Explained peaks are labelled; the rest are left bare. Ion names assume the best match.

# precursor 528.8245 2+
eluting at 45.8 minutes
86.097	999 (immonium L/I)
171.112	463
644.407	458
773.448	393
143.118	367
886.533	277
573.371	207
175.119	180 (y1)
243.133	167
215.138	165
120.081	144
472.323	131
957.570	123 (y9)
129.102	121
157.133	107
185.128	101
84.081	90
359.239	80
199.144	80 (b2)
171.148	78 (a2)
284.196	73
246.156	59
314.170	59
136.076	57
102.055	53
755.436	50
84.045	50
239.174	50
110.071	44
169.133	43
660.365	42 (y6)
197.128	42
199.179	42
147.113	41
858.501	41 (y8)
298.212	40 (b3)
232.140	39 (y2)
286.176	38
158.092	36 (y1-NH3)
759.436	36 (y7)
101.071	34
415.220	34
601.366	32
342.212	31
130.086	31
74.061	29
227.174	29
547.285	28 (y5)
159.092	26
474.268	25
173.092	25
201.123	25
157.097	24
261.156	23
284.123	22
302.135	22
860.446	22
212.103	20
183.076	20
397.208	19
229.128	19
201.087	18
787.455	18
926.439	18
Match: VVVVLISDGR
Conf.: very strong, 99%
Molecular formula: C47H85N13O14 | Calculated monoisotopic mass: 1055.6339 Da | Mass error: +0.5 ppm | Matched intensity: 28% | Backbone bonds with an ion: 7 of 9 | From protein: Mg-protoporphyrin IX chelatase (PHATRDRAFT_50740, B7FTA2) | Protein positions: 690-699

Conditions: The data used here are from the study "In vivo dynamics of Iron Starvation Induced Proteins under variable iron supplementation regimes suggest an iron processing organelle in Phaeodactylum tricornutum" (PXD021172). Organism(s): Phaeodactylum tricornutum. Digestion enzyme: trypsin. The spectra were recorded on Q Exactive Plus.